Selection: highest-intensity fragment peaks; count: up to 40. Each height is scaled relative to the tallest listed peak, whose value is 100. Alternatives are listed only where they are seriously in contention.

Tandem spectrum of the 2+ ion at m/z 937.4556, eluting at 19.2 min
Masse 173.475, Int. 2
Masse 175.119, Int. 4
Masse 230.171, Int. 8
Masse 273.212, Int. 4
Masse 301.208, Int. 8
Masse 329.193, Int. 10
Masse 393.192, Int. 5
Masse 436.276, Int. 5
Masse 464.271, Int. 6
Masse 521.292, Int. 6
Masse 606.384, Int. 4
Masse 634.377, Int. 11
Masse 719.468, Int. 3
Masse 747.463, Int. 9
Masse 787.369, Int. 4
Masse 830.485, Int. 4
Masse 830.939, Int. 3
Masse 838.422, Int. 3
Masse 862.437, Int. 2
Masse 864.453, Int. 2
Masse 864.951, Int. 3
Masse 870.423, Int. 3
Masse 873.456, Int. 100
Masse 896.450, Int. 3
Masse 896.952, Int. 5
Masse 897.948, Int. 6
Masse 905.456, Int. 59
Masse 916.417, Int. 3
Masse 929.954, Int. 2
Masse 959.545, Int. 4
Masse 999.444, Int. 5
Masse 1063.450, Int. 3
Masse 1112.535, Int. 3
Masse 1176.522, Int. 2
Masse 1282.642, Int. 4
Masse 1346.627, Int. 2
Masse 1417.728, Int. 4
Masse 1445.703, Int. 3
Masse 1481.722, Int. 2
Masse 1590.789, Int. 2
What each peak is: y1 +R at 175.119, y3 +AM(ox) at 393.192, b1 +(tmt)-A at 301.208, b2 +Y at 464.271, b3 +G at 521.292, b4 +L at 634.377, b5 +L at 747.463, b12 at 1481.722, y3-CH4SO at 329.193, y8-CH4SO at 787.369, y9-CH4SO at 916.417, y10-CH4SO at 1063.450, b7-CH4SO at 959.545, a1 at 273.212, a2 at 436.276, a4 at 606.384, a5 at 719.468, parent-CH4SO²⁺ at 905.456, intact tag at 230.171
Leading candidate: (tmt)-AYGLLM(ox)EGNTADAM(ox)R
Conf.: high, 99%
Other contenders: none close
Monoisotopic mass: 1872.8913 Da
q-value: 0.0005
Precursor neutral mass: 1872.897 Da

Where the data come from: Species: Chlamydomonas reinhardtii. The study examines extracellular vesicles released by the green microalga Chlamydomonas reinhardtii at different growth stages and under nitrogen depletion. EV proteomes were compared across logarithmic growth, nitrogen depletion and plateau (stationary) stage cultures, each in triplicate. Experimental condition: material: extracellular vesicles from culture medium. Protein digestion was performed with trypsin. The measurements used Orbitrap Fusion as the mass spectrometer and HCD for fragmentation.